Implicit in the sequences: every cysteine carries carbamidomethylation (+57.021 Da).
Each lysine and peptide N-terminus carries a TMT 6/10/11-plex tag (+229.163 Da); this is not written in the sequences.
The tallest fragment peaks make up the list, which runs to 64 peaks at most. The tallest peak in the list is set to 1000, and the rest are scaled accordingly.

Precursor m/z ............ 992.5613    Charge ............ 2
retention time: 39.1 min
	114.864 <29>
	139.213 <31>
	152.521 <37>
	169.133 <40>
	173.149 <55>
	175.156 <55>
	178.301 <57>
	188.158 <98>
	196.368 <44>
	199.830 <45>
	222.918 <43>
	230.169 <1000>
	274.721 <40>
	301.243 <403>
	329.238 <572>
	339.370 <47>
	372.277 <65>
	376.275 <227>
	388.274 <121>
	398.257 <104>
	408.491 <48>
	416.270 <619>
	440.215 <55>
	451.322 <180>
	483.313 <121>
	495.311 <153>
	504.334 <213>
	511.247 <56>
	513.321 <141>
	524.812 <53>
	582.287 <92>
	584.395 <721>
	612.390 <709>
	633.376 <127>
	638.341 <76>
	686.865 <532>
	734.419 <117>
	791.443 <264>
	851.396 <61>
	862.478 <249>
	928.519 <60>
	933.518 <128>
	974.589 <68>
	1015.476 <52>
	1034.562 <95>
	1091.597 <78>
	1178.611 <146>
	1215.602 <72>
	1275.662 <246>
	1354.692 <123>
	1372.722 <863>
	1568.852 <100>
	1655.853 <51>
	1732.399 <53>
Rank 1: VSPVPPSGTAAGTEQK 99%
Modifications: only the fixed ones
Chemical formula: C81[13C]8H148N20[15N]2O28
Theoretical neutral mass: 1983.1043 Da
Explained intensity: 83%
Order taken from the database: none
Fragment assignments: 230.169 is tag ion; 301.243 is a1; 329.238 is b1; 376.275 is y1; 388.274 is a2; 398.257 is b2-H2O; 416.270 is b2; 440.215 is internal-PPSGT; 495.311 is b3-H2O; 504.334 is y2; 511.247 is internal-PPSGTA; 513.321 is b3; 584.395 is a4; 612.390 is b4; 633.376 is y3; 638.341 is y11++; 686.865 is y12++; 734.419 is y4; 791.443 is y5; 862.478 is y6; 933.518 is y7; 1034.562 is y8; 1091.597 is y9; 1178.611 is y10; 1275.662 is y11; 1372.722 is y12; 1568.852 is y14; 1655.853 is y15

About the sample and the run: Species in the dataset: Homo sapiens and Mus musculus. The sample: method: TMT isobaric labelling, high pH reversed-phase fractionation, nanoLC-MS/MS DDA; fraction: fraction 11. The sample was digested using trypsin. The peptide ions were fragmented by HCD.